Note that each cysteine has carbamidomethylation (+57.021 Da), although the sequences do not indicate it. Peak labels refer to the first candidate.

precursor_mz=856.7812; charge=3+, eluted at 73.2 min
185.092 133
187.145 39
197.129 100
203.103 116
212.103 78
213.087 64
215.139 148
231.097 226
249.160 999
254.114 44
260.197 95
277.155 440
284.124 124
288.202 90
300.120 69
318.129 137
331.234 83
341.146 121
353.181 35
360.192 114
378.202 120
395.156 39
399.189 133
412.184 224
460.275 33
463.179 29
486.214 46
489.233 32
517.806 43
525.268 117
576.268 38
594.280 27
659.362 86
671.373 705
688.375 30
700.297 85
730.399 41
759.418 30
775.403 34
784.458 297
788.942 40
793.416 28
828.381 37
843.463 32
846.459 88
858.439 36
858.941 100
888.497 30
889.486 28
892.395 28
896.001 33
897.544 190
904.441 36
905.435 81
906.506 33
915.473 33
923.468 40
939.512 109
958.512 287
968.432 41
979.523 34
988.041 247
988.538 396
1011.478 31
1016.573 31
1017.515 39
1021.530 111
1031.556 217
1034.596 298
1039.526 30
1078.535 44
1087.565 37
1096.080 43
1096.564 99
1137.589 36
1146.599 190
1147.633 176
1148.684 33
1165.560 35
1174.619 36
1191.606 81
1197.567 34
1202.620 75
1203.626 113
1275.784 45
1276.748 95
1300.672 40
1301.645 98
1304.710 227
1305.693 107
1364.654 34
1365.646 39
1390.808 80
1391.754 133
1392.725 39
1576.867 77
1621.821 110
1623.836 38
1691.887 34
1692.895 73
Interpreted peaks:
internal SP: 185.092
internal LT-CO: 187.145
internal LT-H2O: 197.129
internal TE-CO: 203.103
internal PN: 212.103
internal TE-H2O: 213.087
internal LT: 215.139
internal TE: 231.097
a2: 249.160
y2: 260.197
b2: 277.155
internal TES-H2O: 300.120
internal TES: 318.129
y3: 331.234
internal PNE: 341.146
b3-H2O: 360.192
b3: 378.202
internal PSVD: 399.189
internal PNEA: 412.184
y4: 460.275
b4-H2O: 489.233
y9 2+: 517.806
internal PNEAI: 525.268
b5-H2O: 576.268
b5: 594.280
y6: 671.373
internal PSVDWD: 700.297
y7: 784.458
y13 2+: 788.942
y14 2+: 846.459
y15 2+: 896.001
y8: 897.544
y16 2+: 939.512
y17-NH3 2+: 979.523
y17 2+: 988.041
y17 2+ isotope: 988.538
y9-H2O: 1016.573
y18 2+: 1031.556
y9: 1034.596
y19-NH3 2+: 1087.565
y19 2+: 1096.080
y20-H2O 2+: 1137.589
y20 2+: 1146.599
b21-H2O 2+: 1202.620
y11: 1275.784
y12: 1390.808
y13: 1576.867
y14: 1691.887
ID: YLTESPSVDWDKLHLLPNEAIK
Match probability: 99%
Explained intensity: 68%
Protein match: UTP--glucose-1-phosphate uridylyltransferase (DPMN_088447, A0A9D4QXW2)
Precursor neutral mass: 2567.322 Da
Order taken from the database: Y1-L2, K12-L13, P17-N18, I21-K22

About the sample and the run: The biological source of the sample is Dreissena polymorpha. For digestion, trypsin was used. Data acquired on Q Exactive.